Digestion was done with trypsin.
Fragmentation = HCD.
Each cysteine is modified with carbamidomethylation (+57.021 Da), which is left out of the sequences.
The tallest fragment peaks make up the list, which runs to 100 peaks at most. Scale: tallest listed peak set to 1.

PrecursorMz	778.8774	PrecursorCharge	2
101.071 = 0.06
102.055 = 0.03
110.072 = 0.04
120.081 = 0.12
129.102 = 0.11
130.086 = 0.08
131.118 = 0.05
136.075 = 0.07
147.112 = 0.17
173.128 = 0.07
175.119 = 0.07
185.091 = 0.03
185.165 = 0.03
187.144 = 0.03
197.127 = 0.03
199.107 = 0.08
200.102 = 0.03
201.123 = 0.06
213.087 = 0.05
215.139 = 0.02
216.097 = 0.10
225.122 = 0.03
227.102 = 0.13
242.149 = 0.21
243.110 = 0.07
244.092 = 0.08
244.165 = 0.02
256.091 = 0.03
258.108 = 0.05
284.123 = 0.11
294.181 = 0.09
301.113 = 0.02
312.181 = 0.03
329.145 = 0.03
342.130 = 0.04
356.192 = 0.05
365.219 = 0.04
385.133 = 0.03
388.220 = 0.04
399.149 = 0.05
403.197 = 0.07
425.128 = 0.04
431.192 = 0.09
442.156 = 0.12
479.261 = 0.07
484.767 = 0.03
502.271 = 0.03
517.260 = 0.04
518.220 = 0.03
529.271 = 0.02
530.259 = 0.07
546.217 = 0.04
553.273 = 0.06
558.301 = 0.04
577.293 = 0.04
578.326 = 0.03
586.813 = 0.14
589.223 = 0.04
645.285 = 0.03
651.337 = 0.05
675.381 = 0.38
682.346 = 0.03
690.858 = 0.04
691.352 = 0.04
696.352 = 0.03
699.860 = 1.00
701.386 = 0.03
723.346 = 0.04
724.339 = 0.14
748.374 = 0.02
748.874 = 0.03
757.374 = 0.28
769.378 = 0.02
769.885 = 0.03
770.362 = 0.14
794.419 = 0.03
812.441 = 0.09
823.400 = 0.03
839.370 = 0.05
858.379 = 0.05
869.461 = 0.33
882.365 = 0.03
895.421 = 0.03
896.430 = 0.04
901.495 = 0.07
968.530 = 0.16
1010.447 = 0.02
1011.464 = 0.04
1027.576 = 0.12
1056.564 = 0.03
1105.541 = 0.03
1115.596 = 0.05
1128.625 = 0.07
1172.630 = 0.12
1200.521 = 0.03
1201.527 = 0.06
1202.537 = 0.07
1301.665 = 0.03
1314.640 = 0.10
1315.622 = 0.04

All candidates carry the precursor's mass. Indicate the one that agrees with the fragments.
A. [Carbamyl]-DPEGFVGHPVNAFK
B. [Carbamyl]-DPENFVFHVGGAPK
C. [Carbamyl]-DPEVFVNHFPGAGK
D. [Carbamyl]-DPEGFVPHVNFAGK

Option: A; peptide: [Carbamyl]-DPEGFVGHPVNAFK. The matched b and y ions number 22 for A, 10 for B, 8 for C and 15 for D.

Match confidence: firm, 99%
Identified fragments:
699.860	y(13)++
675.381	y(6)+
869.461	y(8)+
147.112	y(1)+
968.530	y(9)+
586.813	y(11)++
770.362	p-NH3++
227.102	int PE
1172.630	y(11)+
442.156	b(4)+
120.081	immonium F
129.102	y(1)-H2O+
284.123	int PEG
294.181	y(2)+
812.441	y(7)+
431.192	int PEGF
199.107	int PE-CO
130.086	y(1)-NH3+
479.261	y(4)+
530.259	int PEGFV
651.337	y(12)++
1115.596	y(10)+
691.352	y(13)-NH3++
589.223	b(5)+
690.858	y(13)-H2O++
365.219	y(3)+
558.301	y(10)++
110.072	immonium H
385.133	b(3)+
1301.665	y(12)+
256.091	b(2)+
197.127	int PV
578.326	y(5)+
882.365	b(8)+
102.055	immonium E
484.767	y(9)++